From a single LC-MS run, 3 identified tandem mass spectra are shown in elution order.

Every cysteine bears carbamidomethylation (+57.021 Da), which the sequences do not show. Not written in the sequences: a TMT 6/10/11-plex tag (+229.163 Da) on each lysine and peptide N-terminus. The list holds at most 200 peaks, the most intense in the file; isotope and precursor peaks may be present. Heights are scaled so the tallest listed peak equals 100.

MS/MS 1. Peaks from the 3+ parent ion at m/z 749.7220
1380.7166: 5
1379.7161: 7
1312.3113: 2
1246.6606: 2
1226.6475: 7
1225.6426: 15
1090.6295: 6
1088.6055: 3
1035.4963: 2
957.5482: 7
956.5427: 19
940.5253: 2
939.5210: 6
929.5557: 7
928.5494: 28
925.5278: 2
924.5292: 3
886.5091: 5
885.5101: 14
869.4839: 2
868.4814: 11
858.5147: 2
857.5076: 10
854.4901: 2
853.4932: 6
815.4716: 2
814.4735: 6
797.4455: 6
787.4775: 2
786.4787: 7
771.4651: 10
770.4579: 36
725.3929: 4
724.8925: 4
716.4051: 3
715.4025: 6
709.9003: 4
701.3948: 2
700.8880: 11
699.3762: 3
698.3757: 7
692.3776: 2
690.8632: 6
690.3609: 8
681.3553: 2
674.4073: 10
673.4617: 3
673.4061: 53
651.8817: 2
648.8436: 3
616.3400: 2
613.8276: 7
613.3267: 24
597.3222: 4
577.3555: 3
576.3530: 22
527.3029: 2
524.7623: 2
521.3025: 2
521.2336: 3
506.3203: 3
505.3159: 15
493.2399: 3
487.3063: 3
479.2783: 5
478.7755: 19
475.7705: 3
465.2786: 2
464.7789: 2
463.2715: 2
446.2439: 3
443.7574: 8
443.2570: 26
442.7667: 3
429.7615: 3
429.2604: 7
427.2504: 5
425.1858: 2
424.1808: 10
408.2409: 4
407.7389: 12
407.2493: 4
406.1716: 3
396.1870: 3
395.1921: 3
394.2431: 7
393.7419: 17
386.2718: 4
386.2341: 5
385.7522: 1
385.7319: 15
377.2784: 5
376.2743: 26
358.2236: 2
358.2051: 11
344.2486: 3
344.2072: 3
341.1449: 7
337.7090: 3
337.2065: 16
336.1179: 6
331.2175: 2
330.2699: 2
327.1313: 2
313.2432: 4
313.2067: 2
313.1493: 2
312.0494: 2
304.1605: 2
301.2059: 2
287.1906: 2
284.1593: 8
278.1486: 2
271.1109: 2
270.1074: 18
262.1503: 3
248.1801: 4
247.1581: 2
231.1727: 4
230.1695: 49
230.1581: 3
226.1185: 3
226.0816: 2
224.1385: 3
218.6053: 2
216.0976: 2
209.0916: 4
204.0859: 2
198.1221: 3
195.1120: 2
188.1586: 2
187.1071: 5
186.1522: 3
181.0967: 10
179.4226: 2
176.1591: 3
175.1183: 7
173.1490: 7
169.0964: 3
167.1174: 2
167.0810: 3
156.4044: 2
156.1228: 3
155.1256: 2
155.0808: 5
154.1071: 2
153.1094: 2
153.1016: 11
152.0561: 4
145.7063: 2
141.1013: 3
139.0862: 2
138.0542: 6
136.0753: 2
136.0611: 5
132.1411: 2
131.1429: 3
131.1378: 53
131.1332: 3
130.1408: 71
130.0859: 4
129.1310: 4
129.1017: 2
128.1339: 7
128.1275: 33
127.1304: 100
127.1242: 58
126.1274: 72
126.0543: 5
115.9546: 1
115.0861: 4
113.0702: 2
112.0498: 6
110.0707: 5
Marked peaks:
376.2743: y1 +K
505.3159: y2 +E
576.3530: y3 +A
673.4061: y4 +P
337.2065: y4++
770.4579: y5 +P
385.7319: y5++
386.2718: b1 +R
715.4025: b4 +QSN
358.2051: b4++
814.4735: b5 +V
407.7389: b5++
885.5101: b6 +A
443.2570: b6++
956.5427: b7 +A
478.7755: b7++
527.3029: b8++ +P
1225.6426: b10 +GD
613.3267: b10++
648.8436: b11++ +A
487.3063: y2-H2O
853.4932: y6-H3PO4
427.2504: y6-H3PO4++
924.5292: y7-H3PO4
597.3222: y10-H3PO4++
698.3757: b4-NH3
797.4455: b5-NH3
868.4814: b6-NH3
939.5210: b7-NH3
1379.7161: b12-H3PO4
690.3609: b12-H3PO4++
786.4787: a5
857.5076: a6
928.5494: a7
141.1013: internal AP-CO
155.0808: internal PG
167.1174: internal PP-CO
169.0964: internal AP
195.1120: internal PP
216.0976: internal QS
226.1185: internal APG
270.1074: internal PGD
341.1449: internal APGD
395.1921: internal PPAE
230.1695: cleaved tag
126.1274: reporter ion
127.1242: reporter ion
127.1304: reporter ion
128.1275: reporter ion
128.1339: reporter ion
129.1310: reporter ion
130.1408: reporter ion
131.1332: reporter ion
131.1378: reporter ion
131.1429: reporter ion
132.1411: reporter ion isotope
231.1727: cleaved tag isotope
271.1109: internal PGD isotope
337.7090: y4++ isotope
377.2784: y1 isotope
386.2341: y5++ isotope
408.2409: b5++ isotope
443.7574: b6++ isotope
479.2783: b7++ isotope
506.3203: y2 isotope
577.3555: y3 isotope
613.8276: b10++ isotope
674.4073: y4 isotope
690.8632: b12-H3PO4++ isotope
699.3762: b4-NH3 isotope
716.4051: b4 isotope
771.4651: y5 isotope
787.4775: a5 isotope
815.4716: b5 isotope
854.4901: y6-H3PO4 isotope
858.5147: a6 isotope
869.4839: b6-NH3 isotope
886.5091: b6 isotope
925.5278: y7-H3PO4 isotope
929.5557: a7 isotope
940.5253: b7-NH3 isotope
957.5482: b7 isotope
1226.6475: b10 isotope
1380.7166: b12-H3PO4 isotope
Call: RQSNVAAPGDAT(+79.97)PPAEK
Assignment confidence: near certain
Mods: phosphorylation on T12; Calculated mass: 2246.1462 Da; Explained intensity: 77%; Protein: Serine/threonine-protein phosphatase 1 regulatory subunit 10 (PPP1R10, Q96QC0); Neutral mass: 2246.144 Da

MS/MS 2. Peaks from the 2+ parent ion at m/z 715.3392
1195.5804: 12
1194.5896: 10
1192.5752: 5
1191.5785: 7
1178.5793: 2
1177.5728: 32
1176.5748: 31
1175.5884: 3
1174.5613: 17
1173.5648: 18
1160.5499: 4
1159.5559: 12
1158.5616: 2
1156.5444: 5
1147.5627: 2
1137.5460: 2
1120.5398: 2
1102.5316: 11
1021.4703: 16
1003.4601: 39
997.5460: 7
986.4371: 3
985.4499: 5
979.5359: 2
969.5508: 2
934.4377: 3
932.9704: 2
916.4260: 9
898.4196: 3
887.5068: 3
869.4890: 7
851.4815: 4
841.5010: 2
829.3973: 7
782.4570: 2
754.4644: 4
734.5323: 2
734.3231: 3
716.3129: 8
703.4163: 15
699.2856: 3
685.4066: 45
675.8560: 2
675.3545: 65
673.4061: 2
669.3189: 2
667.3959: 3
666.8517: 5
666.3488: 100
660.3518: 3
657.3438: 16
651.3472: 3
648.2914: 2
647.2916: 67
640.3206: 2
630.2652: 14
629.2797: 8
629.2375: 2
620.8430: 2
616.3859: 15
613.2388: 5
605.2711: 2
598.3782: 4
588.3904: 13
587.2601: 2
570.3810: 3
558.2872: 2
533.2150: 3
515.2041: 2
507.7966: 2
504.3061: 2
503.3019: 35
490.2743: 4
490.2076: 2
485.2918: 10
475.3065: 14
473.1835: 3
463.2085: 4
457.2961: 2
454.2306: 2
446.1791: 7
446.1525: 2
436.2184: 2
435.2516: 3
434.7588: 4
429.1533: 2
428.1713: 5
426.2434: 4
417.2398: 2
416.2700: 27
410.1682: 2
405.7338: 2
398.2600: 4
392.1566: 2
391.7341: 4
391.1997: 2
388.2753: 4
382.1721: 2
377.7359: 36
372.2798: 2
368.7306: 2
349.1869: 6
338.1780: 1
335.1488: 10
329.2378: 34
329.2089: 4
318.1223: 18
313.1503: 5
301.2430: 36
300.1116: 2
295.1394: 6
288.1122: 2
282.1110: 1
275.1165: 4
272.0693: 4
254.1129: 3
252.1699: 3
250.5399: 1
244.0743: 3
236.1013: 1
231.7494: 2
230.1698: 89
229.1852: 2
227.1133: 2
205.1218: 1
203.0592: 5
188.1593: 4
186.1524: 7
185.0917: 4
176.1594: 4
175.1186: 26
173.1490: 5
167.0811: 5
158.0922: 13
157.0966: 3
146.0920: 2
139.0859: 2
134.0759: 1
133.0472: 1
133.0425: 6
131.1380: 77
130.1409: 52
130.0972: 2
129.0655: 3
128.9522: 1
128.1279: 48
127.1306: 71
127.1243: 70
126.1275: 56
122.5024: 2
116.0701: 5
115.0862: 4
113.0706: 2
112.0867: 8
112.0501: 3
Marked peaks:
175.1186: y1 +R
335.1488: y2 +C
463.2085: y3 +Q
647.2916: y5 +PS
329.2378: b1 +V
416.2700: b2 +S
503.3019: b3 +S
616.3859: b4 +L
158.0922: y1-NH3
318.1223: y2-NH3
446.1791: y3-NH3
533.2150: y4-NH3
629.2797: y5-H2O
630.2652: y5-NH3
829.3973: y7-H3PO4
916.4260: y8-H3PO4
1003.4601: y9-H3PO4
398.2600: b2-H2O
485.2918: b3-H2O
598.3782: b4-H2O
685.4066: b5-H3PO4
782.4570: b6-H3PO4
869.4890: b7-H3PO4
997.5460: b8-H3PO4
301.2430: a1
388.2753: a2
475.3065: a3
588.3904: a4
666.3488: parent-H3PO4++
157.0966: internal PS-CO
167.0811: internal PS-H2O
185.0917: internal PS
295.1394: internal PSQ-H2O
313.1503: internal PSQ
473.1835: internal PSQC
112.0867: Imm-R-NH3
133.0425: Imm-C(cam)
230.1698: cleaved tag
126.1275: reporter ion
127.1243: reporter ion
127.1306: reporter ion
128.1279: reporter ion
130.1409: reporter ion
131.1380: reporter ion
504.3061: b3 isotope
648.2914: y5 isotope
666.8517: parent-H3PO4++ isotope
Call: VSSLS(+79.97)PSQCR
Assignment confidence: near certain
Mods: phosphorylation on S5; Calculated mass: 1428.6635 Da; Explained intensity: 66%; Protein: Thrombospondin type-1 domain-containing protein 1 (THSD1, Q9NS62); Neutral mass: 1428.664 Da

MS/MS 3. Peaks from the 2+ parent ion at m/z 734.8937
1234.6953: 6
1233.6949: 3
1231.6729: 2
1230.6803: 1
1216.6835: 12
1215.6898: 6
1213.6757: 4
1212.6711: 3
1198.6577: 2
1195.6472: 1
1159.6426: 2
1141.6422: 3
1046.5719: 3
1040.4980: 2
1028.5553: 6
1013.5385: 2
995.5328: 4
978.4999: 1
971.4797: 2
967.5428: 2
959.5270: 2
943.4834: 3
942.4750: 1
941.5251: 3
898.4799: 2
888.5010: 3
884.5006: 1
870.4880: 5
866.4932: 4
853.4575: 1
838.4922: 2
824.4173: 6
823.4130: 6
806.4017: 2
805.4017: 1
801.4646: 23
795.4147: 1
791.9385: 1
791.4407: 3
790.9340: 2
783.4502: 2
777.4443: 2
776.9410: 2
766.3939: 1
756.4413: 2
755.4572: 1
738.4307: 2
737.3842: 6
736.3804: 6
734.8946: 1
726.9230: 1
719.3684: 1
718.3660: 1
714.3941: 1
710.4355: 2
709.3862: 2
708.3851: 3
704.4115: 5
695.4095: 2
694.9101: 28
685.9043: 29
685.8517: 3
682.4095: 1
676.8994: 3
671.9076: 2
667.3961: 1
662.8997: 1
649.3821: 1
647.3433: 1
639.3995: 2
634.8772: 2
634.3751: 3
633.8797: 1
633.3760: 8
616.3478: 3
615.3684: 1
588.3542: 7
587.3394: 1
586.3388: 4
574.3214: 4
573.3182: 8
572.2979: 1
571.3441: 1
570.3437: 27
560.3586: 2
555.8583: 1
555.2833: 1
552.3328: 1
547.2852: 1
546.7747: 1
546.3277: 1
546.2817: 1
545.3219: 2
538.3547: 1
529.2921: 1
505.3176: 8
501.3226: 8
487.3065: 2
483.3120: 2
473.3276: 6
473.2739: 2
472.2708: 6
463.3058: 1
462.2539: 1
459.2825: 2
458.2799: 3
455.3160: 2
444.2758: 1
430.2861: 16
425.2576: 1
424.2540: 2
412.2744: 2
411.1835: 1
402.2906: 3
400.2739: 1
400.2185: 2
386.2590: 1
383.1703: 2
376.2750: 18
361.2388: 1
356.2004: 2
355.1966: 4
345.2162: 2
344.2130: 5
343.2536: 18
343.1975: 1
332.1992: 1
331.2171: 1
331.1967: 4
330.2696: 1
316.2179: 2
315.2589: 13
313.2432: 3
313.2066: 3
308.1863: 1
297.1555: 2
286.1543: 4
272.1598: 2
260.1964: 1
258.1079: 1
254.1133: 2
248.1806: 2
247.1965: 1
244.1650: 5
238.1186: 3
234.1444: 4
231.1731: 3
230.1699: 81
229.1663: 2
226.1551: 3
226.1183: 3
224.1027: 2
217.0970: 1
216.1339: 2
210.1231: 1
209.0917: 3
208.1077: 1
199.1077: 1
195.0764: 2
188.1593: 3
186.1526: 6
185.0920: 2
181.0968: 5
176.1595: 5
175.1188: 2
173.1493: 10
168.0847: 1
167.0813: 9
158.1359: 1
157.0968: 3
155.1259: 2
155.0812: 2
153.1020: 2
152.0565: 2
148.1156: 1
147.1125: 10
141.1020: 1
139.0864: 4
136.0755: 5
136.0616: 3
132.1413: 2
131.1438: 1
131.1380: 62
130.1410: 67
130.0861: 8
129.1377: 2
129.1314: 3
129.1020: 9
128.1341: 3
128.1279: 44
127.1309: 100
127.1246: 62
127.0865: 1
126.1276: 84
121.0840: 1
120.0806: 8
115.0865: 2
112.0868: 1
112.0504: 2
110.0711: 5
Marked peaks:
376.2750: y1 +K
505.3176: y2 +E
633.3760: y3 +Q
704.4115: y4 +A
801.4646: y5 +P
343.2536: b1 +L
430.2861: b2 +S
501.3226: b3 +A
487.3065: y2-H2O
615.3684: y3-H2O
616.3478: y3-NH3
783.4502: y5-H2O
870.4880: y6-H3PO4
941.5251: y7-H3PO4
1028.5553: y8-H3PO4
412.2744: b2-H2O
483.3120: b3-H2O
570.3437: b4-H3PO4
667.3961: b5-H3PO4
738.4307: b6-H3PO4
866.4932: b7-H3PO4
995.5328: b8-H3PO4
315.2589: a1
402.2906: a2
473.3276: a3
685.9043: parent-H3PO4++
734.8946: parent++
297.1555: internal PAQ
230.1699: cleaved tag
126.1276: reporter ion
127.1246: reporter ion
127.1309: reporter ion
128.1279: reporter ion
128.1341: reporter ion
129.1314: reporter ion
129.1377: reporter ion
130.1410: reporter ion
131.1380: reporter ion
131.1438: reporter ion
132.1413: reporter ion isotope
231.1731: cleaved tag isotope
571.3441: b4-H3PO4 isotope
634.3751: y3 isotope
Call: LSAS(+79.97)PAQEK
Assignment confidence: near certain
Mods: phosphorylation on S4; Calculated mass: 1467.7740 Da; Explained intensity: 63%; Protein: Little elongation complex subunit 1 (ICE1, Q9Y2F5); Neutral mass: 1467.773 Da

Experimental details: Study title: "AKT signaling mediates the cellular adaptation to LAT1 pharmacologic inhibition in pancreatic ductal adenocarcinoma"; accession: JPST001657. The material is from Homo sapiens. The study asks how pancreatic cancer cells adapt to pharmacologic inhibition of the amino acid transporter LAT1. MIA PaCa-2 cells were treated with the LAT1 inhibitor JPH203, and a second experiment combined it with the AKT inhibitor MK-2206. Each experiment is one TMT-multiplexed set: the phosphoproteomics set was enriched by IMAC and run as several fractions, and the combination set was run as two runs. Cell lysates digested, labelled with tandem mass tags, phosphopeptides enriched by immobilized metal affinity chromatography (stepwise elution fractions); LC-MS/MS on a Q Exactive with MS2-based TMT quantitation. Proteins were subjected to digestion with trypsin. The instrument in this experiment was Q Exactive.